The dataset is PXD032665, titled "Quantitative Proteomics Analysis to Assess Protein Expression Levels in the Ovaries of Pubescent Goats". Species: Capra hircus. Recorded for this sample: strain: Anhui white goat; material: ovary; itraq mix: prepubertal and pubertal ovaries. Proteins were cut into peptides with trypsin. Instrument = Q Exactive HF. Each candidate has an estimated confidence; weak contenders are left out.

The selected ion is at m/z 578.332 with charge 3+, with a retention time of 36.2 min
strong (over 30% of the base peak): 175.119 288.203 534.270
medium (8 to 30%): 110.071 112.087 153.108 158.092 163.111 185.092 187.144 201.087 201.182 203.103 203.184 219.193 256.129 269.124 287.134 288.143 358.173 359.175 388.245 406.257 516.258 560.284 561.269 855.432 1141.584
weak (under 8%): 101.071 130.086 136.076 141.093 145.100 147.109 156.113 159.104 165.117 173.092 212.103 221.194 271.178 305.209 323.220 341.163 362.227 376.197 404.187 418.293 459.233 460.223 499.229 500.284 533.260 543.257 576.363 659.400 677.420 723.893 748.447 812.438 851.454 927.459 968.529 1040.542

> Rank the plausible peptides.
[iTRAQ8plex]-TLGTAISERPDLR
Probability correct: 99%

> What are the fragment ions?
imm R-NH3 at 112.087 | y1-NH3 at 158.092 | y1 at 175.119 | y2-NH3 at 271.178 | y2 at 288.203 | b1 at 406.257 | y4 at 500.284 | b3 at 576.363 | b4-H2O at 659.400 | b4 at 677.420 | b5 at 748.447 | y7-NH3 at 855.432 | y8-NH3 at 968.529

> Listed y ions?
y1, y2 and y4.

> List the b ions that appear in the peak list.
b1, b3, b4 and b5.

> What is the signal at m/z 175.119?
The peak at m/z 175.119 belongs to y1, i.e. the last residue (R), charge 1+.